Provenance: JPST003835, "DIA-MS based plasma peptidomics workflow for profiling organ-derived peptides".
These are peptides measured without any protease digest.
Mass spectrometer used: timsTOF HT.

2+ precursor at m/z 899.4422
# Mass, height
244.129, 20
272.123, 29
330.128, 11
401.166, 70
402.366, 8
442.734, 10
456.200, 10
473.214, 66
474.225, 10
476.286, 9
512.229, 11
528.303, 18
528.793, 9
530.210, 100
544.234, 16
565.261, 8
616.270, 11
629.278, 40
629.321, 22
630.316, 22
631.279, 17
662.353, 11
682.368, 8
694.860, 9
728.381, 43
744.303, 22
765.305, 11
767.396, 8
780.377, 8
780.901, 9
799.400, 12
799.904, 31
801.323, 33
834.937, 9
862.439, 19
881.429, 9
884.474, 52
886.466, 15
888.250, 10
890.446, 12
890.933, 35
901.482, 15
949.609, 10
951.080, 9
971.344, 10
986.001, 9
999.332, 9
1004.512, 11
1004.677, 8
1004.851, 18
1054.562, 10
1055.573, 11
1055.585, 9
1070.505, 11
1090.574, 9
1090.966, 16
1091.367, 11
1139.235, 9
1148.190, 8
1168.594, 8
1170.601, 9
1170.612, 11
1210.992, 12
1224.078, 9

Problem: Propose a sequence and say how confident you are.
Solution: (+42.01)-SAAEEVDGLGVVRPHYG
P(correct): 0.99

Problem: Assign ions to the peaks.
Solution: {"y4": 473.214, "y5": 629.321, "y6": 728.381, "y8": 884.474, "y8^2": 442.734, "y10": 1054.562, "y15^2": 799.400, "b3": 272.123, "b4": 401.166, "b5": 530.210, "b6": 629.278, "b7": 744.303, "b8": 801.323, "b11": 1070.505, "a3": 244.129, "precursor-H2O^2": 890.446, "precursor-NH3^2": 890.933, "internal-AEE": 330.128, "y10+i": 1055.573}

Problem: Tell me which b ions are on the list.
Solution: b3, b4, b5, b6, b7, b8 and b11.

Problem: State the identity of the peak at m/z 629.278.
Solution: The ion at m/z 629.278 is b6, corresponding to the first 6 residues (SAAEEV), charge 1+.

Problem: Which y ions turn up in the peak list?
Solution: y4, y5, y6, y8, y10 and y15.